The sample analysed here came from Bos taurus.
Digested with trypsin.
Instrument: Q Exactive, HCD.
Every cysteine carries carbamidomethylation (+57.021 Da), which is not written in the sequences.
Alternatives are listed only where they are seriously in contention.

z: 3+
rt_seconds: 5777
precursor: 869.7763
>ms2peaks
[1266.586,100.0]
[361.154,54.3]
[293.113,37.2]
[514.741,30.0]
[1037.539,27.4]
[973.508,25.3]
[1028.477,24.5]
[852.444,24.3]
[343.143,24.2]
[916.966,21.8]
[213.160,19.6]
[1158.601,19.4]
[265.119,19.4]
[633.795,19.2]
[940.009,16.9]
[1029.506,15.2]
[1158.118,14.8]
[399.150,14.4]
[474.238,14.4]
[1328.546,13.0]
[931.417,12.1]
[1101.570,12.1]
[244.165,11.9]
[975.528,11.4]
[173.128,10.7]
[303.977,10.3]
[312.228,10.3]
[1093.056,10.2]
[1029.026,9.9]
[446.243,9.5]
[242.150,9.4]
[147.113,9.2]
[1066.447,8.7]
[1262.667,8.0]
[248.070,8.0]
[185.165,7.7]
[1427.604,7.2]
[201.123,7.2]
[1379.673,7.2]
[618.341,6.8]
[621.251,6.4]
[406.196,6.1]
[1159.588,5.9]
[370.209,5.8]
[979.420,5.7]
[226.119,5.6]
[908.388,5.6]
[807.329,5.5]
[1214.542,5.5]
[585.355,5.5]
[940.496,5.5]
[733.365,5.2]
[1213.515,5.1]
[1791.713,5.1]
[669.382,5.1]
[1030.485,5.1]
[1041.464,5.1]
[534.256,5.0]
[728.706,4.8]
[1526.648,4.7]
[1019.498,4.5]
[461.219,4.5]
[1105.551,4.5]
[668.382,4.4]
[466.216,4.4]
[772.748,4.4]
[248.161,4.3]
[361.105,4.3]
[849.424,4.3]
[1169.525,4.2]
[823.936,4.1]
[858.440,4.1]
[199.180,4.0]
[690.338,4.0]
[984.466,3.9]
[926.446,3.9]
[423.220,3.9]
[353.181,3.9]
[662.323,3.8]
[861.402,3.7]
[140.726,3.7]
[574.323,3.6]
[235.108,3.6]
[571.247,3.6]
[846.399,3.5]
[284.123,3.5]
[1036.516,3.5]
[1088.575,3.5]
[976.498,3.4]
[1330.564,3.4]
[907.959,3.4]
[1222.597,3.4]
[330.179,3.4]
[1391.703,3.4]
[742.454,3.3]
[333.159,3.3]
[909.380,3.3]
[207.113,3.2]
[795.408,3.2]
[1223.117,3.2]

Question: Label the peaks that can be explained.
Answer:
147.113: y1 +K
248.161: y2 +T
618.341: y5 +QEL
733.365: y6 +D
1088.575: y9 +LEL
823.936: y14++
852.444: y15++ +G
916.966: y16++ +E
973.508: y17++ +L
1037.539: y18++ +Q
1101.570: y19++ +Q
1158.118: y20++ +L
293.113: b2 +YE
406.196: b3 +L
534.256: b4 +Q
662.323: b5 +Q
907.959: y16-H2O++
1029.026: y18-NH3++
1093.056: y19-NH3++
1030.485: b9-H2O
1222.597: b21-NH3++
265.119: a2
370.209: LQQ internal

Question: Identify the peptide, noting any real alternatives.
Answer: {"YELQQLEGSSDRILELDQELTK": "99%"}
Probable co-eluting peptide: CSLLPQDMMSYIGPK [z=2] - y2 244.165, b2 248.070, b3 361.154, b4 474.238, y7 795.408, y8 926.446, y11 1266.586, y12 1379.673